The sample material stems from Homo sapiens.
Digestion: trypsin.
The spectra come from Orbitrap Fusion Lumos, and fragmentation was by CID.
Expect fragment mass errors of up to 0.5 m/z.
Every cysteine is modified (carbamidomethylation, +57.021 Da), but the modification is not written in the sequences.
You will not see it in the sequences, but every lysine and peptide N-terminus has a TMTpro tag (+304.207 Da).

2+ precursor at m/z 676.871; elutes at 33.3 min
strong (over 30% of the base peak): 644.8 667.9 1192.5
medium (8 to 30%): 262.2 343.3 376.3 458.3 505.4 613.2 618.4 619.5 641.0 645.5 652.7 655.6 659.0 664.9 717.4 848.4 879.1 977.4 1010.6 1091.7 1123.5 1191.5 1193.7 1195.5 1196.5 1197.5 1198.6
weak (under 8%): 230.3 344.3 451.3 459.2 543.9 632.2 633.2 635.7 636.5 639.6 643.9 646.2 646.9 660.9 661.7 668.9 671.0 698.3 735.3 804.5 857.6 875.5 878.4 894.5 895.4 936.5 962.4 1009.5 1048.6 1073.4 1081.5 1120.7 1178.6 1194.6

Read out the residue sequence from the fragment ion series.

A precursor at m/z 676.871 with charge 2+ means a neutral mass of 1351.727 Da.

For the y series, read from the C-terminus and start from water plus a proton (19.018):
y2 262.2: +243.2 = a gap that may be D + Q, or E + N, or G + W, or R + S (this step gives no order)
y? 636.5: +374.3 = a stretch that the mass alone does not identify
y? 735.3: +98.8 = V
y? 848.4: +113.1 = L/I
y? 977.4: +129.0 = E
Intact peptide (MH+) less the final y ion: 375.3 = A with the terminal +304.21

With a proton (1.007) as the starting point, the b ladder from the N-terminus reads:
b1 376.3: +375.3 = A with the terminal +304.21
b2 505.4: +129.1 = E
b3 618.4: +113.0 = L/I
b4 717.4: +99.0 = V
b5 804.5: +87.1 = S
b6 875.5: +71.0 = A
b7 962.4: +86.9 = S
b8 1091.7: +129.3 = E
b9 1178.6: +86.9 = S
Beyond the last b ion, up to the whole peptide (MH+, less water): 156.1 = R

Matched peptide: AEIVSASESR. Calculated mass: 1351.727 Da. The masses do not tell L from I, so that choice is not read from the ladders.

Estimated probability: 99%
Peaks accounted for: 262.2 (y2) | 636.5 (y6) | 735.3 (y7) | 848.4 (y8) | 977.4 (y9) | 376.3 (b1) | 505.4 (b2) | 618.4 (b3) | 717.4 (b4) | 804.5 (b5) | 875.5 (b6) | 962.4 (b7) | 1091.7 (b8) | 1178.6 (b9) | 857.6 (b6-H2O) | 667.9 (precursor-H2O(2+))